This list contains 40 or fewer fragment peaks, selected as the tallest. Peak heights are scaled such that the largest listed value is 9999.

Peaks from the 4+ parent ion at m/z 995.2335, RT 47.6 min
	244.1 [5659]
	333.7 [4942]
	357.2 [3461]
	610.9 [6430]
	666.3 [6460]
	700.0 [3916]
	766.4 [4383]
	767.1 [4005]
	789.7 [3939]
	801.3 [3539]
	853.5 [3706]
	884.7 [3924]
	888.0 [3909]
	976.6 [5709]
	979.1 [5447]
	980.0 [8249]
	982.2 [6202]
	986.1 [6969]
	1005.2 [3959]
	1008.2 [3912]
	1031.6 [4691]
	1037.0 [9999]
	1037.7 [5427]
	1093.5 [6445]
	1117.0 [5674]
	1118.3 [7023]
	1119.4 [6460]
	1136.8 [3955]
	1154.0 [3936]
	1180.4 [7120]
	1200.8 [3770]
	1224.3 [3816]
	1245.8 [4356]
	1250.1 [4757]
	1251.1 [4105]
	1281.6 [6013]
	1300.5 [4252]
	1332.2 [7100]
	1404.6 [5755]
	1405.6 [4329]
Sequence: AFRSDSHGLGSSLTDSSSLGVGASCRPSSQPIM[+15.9949]SQNLPK - fairly confident, 90%
Modified residues: oxidation on M33; Calculated monoisotopic mass: 3976.9007 Da; Cleavages seen: 13 of 38; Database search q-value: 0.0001; Protein's organism: Mus musculus; Precursor neutral mass: 3976.905 Da; Stretches of unproven order: A1-H7, G8-L13, G22-S29, Q30-N36, P38-K39
Annotation: y2 at 244.1, y3 at 357.2, y20^2 at 1037.0, y21^2 at 1093.5, y23^2 at 1180.4, y24^2 at 1224.3, y25^2 at 1281.6, y26^2 at 1332.2, b7 at 801.3, b15^2 at 766.4, b17^2 at 853.5, b20^2 at 982.2, b21^2 at 1031.6, b29^2 at 1404.6, b37^3 at 1245.8

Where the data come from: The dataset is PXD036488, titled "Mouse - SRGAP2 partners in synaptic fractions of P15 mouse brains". The biological material was derived from Mus musculus. The study identifies proteins that form complexes with SRGAP2 in developing synapses. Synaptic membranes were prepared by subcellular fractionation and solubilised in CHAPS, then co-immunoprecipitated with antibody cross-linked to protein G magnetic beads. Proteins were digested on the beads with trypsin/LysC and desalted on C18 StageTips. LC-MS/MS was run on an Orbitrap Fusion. Conditions of this sample: strain: Swiss; material: brain synaptic membrane fraction; time: postnatal day 15; extract: co-immunoprecipitation, on-bead tryptic digest. Enzymatic digestion was performed using trypsin. Instrument = Orbitrap Fusion; fragmentation = HCD. Fragment m/z values are accurate only to about 0.5.